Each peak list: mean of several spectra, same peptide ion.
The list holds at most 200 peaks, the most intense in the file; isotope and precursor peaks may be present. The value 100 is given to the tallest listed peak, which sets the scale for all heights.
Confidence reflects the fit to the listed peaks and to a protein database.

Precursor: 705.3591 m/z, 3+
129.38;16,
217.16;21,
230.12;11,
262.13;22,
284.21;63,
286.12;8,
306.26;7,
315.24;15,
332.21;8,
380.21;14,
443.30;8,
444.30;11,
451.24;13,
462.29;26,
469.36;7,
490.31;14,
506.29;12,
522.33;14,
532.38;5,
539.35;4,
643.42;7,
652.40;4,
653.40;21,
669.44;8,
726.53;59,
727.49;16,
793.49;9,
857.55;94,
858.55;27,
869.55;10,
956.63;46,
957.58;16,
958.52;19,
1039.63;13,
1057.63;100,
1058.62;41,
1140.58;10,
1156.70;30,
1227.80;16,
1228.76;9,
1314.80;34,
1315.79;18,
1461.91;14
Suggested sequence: FGGDIYFSAVTVMSEIIHK
Confidence: secure
Modifications: none
Elemental formula: C98H148N22O28S
Monoisotopic mass: 2113.0554 Da
Cleavages seen: 10 of 18
Ion assignments: 262.13 b3, 284.21 y2, 444.30 b8²⁺, 462.29 a5, 490.31 b5, 653.40 b6, 726.53 y6, 727.49 y6 isotope, 857.55 y7, 858.55 y7 isotope, 869.55 y15²⁺ or b8-H2O, 956.63 y8, 957.58 y8 isotope, 958.52 b9, 1039.63 b10-H2O or y9-H2O, 1057.63 y9 or b10, 1140.58 b11-H2O, 1156.70 y10, 1227.80 y11, 1228.76 y11 isotope, 1314.80 y12, 1315.79 y12 isotope, 1461.91 y13

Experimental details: The origin of the sample is Zea mays. The fragmentation method was HCD. Fragments were measured at unit resolution, so match them within 0.5 m/z.